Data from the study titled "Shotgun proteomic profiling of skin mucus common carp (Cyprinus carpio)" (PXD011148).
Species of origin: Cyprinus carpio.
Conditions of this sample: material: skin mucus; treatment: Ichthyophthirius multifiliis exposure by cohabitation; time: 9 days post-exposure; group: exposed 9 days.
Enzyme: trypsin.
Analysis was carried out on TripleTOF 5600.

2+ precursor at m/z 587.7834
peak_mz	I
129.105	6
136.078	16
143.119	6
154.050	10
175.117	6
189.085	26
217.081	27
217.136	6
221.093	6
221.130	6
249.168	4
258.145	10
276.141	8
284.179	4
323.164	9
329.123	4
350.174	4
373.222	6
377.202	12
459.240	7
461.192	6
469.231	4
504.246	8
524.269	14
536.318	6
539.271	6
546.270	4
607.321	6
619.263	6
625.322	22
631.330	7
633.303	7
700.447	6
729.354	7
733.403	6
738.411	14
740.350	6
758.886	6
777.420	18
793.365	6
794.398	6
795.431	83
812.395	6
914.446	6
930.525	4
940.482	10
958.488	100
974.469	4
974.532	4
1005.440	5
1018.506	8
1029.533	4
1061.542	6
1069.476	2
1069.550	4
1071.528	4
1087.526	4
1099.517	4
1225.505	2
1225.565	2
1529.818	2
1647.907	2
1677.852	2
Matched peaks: y3 +TEK = 377.202 | y4 +F = 524.269 | y5 +T = 625.322 | y6 +L = 738.411 | y7 +G = 795.431 | y8 +Y = 958.488 | y9 +E = 1087.526 | b2 +SE = 217.081 | y2-H2O = 258.145 | y7-H2O = 777.420 | y8-H2O = 940.482 | a2 = 189.085 | int(YG) = 221.093 | Y immonium = 136.078
Call: SEYGLTFTEK
Posterior probability: 99%
Molecular formula: C53H79N11O19 | Error: -2.7 ppm | Explained intensity: 58% | Precursor neutral mass: 1173.552 Da | Stretches of unproven order: T8-K10